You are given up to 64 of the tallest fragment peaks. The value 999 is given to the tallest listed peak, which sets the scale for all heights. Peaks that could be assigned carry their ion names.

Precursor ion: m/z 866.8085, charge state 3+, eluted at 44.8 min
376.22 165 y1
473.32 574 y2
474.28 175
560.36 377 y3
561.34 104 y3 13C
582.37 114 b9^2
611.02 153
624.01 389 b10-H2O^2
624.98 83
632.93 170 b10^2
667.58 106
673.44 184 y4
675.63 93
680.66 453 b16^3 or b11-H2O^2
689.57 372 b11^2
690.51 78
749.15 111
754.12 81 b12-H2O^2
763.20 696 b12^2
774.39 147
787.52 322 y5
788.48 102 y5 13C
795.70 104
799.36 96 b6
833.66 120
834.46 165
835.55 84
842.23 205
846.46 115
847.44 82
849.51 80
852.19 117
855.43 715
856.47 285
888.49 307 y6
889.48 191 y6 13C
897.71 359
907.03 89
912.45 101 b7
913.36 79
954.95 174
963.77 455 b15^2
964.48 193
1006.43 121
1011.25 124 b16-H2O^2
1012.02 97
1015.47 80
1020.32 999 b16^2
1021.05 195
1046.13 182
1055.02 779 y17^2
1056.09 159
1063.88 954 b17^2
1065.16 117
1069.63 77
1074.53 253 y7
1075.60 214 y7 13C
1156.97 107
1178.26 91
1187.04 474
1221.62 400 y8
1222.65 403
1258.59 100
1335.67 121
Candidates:
1) (tmt)-FNGGGHINHTIFWTNLSPK(tmt)	confident
Formula: C115[13C]8H182N30[15N]2O30
Theoretical neutral mass: 2597.3909 Da
Error: +4.9 ppm
Cleavages seen: 13 of 18
From protein: Superoxide dismutase [Mn], mitochondrial (Sod2, P09671)
Protein positions: 90-108
Protein's organism: Mus musculus
Observed mass: 2597.404 Da
Order not shown by the fragments: F1-N2, G3-H6, N8-H9

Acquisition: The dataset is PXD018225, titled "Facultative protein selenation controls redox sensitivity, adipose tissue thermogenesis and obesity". Sample: Mus musculus. The enzyme used for digestion was trypsin. Mass spectrometer: LTQ Orbitrap Velos. Fragmentation method: CID. Low-resolution MS/MS; allow 0.5 m/z on fragment masses.